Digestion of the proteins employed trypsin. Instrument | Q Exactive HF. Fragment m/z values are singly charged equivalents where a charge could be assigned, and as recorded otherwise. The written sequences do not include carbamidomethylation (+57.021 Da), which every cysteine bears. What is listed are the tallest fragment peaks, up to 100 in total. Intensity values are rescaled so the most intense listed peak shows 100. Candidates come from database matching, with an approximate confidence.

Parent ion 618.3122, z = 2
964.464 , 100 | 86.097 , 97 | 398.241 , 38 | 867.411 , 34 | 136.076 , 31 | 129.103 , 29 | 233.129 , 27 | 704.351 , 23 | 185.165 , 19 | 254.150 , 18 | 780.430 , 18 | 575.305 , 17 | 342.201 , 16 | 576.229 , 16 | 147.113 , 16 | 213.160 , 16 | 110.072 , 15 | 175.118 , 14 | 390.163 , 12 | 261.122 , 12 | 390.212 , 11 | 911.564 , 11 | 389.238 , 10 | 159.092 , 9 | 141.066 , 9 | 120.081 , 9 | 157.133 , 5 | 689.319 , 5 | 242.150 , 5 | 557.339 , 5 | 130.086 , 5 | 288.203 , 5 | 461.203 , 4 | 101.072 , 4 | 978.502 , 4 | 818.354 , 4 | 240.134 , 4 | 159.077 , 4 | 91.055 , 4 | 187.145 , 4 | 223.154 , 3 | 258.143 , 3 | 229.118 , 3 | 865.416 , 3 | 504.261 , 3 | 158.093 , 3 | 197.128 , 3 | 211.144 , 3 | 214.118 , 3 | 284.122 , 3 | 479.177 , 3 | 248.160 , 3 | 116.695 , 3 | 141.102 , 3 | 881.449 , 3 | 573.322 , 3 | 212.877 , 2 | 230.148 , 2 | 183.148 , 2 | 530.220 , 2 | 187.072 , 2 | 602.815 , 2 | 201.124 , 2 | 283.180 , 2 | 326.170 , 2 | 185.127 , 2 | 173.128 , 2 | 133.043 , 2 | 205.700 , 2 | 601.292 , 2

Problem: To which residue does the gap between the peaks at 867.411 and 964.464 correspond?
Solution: Observed difference: 97.053. Matching residue: proline (P). Residue mass: 97.053.

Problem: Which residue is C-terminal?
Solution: The residue is lysine (K).

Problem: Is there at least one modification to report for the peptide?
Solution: No modifications to list.

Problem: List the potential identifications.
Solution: GTIPYEADLEK (0.99)

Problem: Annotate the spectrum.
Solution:
86.10	L/I immonium
129.10	y1-H2O
130.09	y1-NH3
136.08	Y immonium
141.07	b2-H2O
147.11	y1
159.08	b2
183.15	int. IP-CO
187.07	int. AD
201.12	int. DL-CO
211.14	int. IP
229.12	int. DL
233.13	int. PY-CO
254.15	b3-H2O
258.14	y2-H2O
261.12	int. PY
389.24	y3
461.20	int. PYEA
479.18	int. YEAD
575.31	y5
576.23	int. PYEAD
689.32	int. PYEADL
704.35	y6
867.41	y7
964.46	y8

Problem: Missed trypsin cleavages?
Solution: None.

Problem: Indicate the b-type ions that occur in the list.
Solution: b2.

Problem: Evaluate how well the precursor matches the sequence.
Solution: m/z (calc) = 618.3113; error = +1.4 ppm.

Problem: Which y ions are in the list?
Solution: y1, y3, y5, y6, y7 and y8.